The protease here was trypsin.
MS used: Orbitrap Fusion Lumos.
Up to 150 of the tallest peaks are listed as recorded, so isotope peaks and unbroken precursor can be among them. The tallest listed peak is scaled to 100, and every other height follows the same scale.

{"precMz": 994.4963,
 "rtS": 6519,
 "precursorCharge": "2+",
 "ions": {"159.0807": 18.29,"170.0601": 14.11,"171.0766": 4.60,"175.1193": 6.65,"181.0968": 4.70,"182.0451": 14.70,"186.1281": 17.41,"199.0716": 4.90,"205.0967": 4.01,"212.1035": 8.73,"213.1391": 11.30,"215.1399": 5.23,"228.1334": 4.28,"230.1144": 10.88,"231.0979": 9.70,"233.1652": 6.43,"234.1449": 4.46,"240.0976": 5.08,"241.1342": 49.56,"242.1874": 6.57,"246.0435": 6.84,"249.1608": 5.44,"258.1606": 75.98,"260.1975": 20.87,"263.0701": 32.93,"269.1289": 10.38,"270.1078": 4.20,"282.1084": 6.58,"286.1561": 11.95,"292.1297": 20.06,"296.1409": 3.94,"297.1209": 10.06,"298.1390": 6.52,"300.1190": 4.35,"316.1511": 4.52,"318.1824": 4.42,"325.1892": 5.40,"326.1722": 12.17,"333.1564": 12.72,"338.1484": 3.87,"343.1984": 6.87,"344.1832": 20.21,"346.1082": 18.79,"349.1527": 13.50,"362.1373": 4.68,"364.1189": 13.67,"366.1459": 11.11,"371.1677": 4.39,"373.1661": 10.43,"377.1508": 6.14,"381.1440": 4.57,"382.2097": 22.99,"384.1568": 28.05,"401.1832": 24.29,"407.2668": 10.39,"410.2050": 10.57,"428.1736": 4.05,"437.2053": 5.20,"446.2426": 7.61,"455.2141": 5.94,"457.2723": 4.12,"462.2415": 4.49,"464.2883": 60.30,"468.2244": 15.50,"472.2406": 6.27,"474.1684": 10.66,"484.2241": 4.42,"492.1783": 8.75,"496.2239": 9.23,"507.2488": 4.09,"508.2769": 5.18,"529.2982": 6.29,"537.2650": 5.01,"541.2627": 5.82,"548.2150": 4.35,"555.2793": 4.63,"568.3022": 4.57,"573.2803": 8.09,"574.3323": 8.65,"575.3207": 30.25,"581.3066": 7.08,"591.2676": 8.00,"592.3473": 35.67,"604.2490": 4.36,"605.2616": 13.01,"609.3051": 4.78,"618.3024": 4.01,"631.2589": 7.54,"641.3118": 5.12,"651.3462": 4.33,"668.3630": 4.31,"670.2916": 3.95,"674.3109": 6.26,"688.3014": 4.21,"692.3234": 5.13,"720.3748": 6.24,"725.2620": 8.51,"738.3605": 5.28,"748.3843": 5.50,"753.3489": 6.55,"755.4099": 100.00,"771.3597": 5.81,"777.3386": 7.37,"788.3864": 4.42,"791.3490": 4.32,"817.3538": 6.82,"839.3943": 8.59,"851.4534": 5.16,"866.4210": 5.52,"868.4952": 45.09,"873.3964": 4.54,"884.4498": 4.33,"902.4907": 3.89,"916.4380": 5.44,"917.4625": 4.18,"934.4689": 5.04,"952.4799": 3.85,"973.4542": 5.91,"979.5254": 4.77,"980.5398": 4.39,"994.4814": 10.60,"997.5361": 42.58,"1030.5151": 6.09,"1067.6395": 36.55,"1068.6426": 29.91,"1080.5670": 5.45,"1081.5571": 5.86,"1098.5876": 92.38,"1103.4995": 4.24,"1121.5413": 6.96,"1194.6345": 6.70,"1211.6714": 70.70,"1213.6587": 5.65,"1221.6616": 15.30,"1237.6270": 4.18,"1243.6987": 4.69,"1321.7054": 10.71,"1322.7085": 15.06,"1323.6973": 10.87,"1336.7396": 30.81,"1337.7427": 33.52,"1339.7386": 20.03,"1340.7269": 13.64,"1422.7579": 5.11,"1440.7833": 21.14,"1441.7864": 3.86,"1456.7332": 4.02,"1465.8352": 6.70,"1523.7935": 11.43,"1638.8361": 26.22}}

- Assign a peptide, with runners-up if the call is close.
  WVDM(+15.99)TQLTEIYQGFIK, probability 99%

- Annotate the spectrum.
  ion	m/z
internal-GF	205.0967
internal-TQ-H2O	212.1035
internal-LT	215.1399
internal-TQ	230.1144
internal-TE	231.0979
y2-H2O	242.1874
a2	258.1606
y2	260.1975
internal-DM(+15.99)	263.0701
b2	286.1561
internal-YQ	292.1297
internal-GFI	318.1824
internal-TQL-H2O	325.1892
internal-LTE-H2O	326.1722
internal-QGF	333.1564
internal-TQL	343.1984
internal-LTE	344.1832
internal-DM(+15.99)T-H2O	346.1082
internal-YQG	349.1527
internal-VDM(+15.99)	362.1373
internal-DM(+15.99)T	364.1189
internal-M(+15.99)TQ	377.1508
b3	401.1832
y3	407.2668
internal-QGFI	446.2426
y4	464.2883
internal-QLTE	472.2406
b4-CH4SO	484.2241
internal-DM(+15.99)TQ	492.1783
internal-YQGF	496.2239
internal-TEIY	507.2488
b4	548.2150
y5-NH3	575.3207
y5	592.3473
b5-H2O	631.2589
y6	755.4099
y7	868.4952
b8-H2O	973.4542
y8-H2O	979.5254
y8	997.5361
y9-H2O	1080.5670
y9-NH3	1081.5571
y9	1098.5876
y10-NH3	1194.6345
y10	1211.6714
y11-NH3	1322.7085
y11	1339.7386
y12-H2O	1422.7579
y12	1440.7833
y12 isotope	1441.7864
y14-CH4SO	1638.8361

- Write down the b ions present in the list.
  b2, b3 and b4.